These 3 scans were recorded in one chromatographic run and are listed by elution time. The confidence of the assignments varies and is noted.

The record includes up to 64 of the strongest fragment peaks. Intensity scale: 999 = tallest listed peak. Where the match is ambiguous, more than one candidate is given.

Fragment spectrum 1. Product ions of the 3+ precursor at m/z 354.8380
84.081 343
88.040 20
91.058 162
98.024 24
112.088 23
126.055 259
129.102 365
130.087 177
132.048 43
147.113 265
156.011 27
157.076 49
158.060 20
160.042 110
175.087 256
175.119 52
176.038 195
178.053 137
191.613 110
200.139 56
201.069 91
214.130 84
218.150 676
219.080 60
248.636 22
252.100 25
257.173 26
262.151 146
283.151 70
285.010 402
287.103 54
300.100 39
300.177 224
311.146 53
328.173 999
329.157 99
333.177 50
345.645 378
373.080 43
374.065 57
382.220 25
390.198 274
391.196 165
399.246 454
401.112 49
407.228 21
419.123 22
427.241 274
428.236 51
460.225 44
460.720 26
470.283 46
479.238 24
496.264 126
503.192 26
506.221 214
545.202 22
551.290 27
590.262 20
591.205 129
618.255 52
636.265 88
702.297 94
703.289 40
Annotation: 147.113 y1; 218.150 y2; 333.177 y3; 503.192 b4; 129.102 y1-H2O; 130.087 y1-NH3; 200.139 y2-H2O; 84.081 Imm-K-NH3; 88.040 Imm-D; 112.088 Imm-R-NH3
Likeliest peptide: MNQERADAK, medium
Neutral mass: 1061.492 Da

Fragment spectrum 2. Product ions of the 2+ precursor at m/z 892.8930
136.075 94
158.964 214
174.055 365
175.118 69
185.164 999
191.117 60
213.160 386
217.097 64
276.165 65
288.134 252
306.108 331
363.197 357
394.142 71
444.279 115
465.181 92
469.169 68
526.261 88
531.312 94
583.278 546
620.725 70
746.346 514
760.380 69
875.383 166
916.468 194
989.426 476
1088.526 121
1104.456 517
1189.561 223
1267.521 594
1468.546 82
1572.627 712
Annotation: -
Likeliest peptide: unassigned
Neutral mass: 1783.771 Da

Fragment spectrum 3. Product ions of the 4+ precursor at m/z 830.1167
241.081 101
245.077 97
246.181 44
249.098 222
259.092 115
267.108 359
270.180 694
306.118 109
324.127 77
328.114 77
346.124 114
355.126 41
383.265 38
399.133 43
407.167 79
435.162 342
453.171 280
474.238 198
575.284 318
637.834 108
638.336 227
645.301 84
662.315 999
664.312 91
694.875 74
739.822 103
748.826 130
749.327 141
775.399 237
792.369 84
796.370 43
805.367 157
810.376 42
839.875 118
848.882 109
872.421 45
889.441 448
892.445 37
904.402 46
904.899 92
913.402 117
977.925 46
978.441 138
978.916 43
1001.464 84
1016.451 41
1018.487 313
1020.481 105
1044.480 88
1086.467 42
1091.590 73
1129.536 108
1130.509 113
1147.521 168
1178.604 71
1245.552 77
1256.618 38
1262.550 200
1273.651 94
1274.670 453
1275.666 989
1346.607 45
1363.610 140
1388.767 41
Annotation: -
Likeliest peptide: no peptide assigned
Neutral mass: 3316.438 Da

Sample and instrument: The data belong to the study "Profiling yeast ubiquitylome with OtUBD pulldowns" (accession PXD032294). This one is from Saccharomyces cerevisiae. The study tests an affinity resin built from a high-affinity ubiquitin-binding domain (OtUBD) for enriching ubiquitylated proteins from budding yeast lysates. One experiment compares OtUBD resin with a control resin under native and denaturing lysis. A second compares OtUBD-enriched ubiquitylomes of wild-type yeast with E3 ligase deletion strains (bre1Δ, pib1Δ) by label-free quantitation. Conditions of this sample: material: whole cell lysate, affinity pulldown eluate; medium: YPD; time: mid-exponential phase. The protease here was trypsin. Spectrometer: Q Exactive.